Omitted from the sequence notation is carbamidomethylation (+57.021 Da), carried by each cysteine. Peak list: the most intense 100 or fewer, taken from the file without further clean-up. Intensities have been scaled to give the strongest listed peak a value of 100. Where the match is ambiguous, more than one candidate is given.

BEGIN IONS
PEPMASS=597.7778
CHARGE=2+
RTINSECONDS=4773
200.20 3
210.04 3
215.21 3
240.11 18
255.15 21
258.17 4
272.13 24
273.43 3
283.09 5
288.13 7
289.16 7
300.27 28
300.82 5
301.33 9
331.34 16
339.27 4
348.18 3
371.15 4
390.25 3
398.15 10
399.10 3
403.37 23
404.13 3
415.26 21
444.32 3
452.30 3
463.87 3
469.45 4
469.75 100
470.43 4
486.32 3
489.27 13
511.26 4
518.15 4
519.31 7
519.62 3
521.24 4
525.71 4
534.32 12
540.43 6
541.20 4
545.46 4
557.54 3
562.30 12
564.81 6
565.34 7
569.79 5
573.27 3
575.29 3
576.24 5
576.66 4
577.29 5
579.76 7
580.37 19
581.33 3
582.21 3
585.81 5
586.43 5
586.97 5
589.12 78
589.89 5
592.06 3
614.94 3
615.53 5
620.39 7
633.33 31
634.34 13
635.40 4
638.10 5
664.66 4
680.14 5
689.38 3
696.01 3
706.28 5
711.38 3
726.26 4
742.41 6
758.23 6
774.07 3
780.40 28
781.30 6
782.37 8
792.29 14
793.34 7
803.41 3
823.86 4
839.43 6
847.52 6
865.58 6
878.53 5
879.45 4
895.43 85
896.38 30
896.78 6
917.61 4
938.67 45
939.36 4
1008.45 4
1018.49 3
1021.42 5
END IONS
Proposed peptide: WLDFGSGQER
P(correct): 0.99
PTMs: none
Precursor error: -4.6 ppm
Explained intensity: 40%
Backbone bonds with an ion: 6 of 9
Source protein: Uncharacterized protein (AB1Y20_003860, A0AB34J5W9)
Organism: Prymnesium parvum
Observed mass: 1193.541 Da
Order not fixed by the main ion series: G7-R10
Peaks accounted for: y4 (489.27); y5 (576.24); y6 (633.33); y7 (780.40); y8 (895.43); y9 (1008.45); b2 (300.27); b3 (415.26); b4 (562.30); b6 (706.28); a2 (272.13); a4 (534.32); parent-H2O 2+ (589.12); y6 isotope (634.34); y7 isotope (781.30); y8 isotope (896.38)

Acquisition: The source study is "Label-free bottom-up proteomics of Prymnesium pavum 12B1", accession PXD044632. Sample origin: Prymnesium parvum. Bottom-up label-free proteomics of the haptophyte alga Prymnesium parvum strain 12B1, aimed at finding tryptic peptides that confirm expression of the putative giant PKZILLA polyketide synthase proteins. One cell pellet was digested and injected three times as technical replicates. Recorded for this sample: strain: 12B1; material: lyophilized cell pellet; extract: tryptic peptides (urea/SDS lysate). Digestion enzyme: trypsin. The instrument in this experiment was Orbitrap Fusion; ions were fragmented by CID. Fragment masses are of low resolution, good to about 0.5 m/z.